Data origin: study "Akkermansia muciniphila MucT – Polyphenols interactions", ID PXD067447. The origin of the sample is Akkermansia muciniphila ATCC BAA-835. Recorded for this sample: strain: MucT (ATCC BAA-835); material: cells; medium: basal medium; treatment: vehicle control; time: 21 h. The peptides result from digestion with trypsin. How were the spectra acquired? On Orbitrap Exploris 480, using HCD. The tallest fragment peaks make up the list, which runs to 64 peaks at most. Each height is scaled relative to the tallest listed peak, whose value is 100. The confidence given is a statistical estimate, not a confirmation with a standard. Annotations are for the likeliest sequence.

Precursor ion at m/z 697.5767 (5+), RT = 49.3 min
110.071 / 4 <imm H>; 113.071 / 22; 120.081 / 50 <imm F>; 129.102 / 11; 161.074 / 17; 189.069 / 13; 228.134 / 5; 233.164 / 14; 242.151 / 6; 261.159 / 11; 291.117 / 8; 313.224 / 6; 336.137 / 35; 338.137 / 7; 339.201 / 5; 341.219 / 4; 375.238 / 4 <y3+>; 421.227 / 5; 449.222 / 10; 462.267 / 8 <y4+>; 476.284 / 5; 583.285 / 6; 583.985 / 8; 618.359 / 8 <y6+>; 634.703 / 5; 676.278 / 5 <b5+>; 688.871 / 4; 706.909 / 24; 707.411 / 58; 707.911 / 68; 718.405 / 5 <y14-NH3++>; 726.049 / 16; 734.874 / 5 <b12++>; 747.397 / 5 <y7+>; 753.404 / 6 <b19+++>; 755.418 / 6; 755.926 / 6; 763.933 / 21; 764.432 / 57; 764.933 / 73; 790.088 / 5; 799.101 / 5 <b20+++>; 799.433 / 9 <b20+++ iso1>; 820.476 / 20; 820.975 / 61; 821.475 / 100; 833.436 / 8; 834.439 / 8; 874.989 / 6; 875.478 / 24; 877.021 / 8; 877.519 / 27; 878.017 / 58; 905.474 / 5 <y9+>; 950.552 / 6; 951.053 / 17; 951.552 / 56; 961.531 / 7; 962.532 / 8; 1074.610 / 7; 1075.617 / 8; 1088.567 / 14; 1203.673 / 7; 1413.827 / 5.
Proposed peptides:
- (+26.02)-CQRFDLRPIPSEIIAEHLLHIASAEGVSLSR | unlikely, 30%
Neutral mass: 3482.847 Da